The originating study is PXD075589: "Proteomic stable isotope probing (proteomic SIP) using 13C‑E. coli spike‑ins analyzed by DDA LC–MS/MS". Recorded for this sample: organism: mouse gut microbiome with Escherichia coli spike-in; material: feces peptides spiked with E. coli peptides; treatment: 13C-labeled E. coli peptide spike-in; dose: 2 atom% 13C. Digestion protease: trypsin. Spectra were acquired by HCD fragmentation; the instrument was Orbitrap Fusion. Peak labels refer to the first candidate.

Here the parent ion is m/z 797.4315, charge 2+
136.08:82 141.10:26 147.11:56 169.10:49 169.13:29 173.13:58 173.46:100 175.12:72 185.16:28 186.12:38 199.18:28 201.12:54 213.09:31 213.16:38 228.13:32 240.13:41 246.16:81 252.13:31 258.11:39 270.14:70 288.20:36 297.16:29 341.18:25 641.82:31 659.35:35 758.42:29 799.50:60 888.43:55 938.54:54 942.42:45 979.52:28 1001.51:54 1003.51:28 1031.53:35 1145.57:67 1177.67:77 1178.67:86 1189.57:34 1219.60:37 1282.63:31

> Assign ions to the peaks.
175.12 -> y1 | 246.16 -> y2 | 659.35 -> y7 | 758.42 -> y8 | 1031.53 -> y10 | 1145.57 -> y11 | 1282.63 -> y12 | 641.82 -> y12^2+ | 213.16 -> b2 | 185.16 -> a2

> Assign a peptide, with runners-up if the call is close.
LVVHNC(+57.02)IVGGAIDAR, 0.99

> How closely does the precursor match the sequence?
Theoretical m/z 797.4301; mass error +1.7 ppm.

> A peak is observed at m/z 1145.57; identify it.
The annotation at m/z 1145.57 is y11, which stands for the last 11 residues (NCIVGGAIDAR), charge 1+.

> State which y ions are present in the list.
y1, y2, y7, y8, y10, y11 and y12.

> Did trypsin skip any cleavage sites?
No site was missed.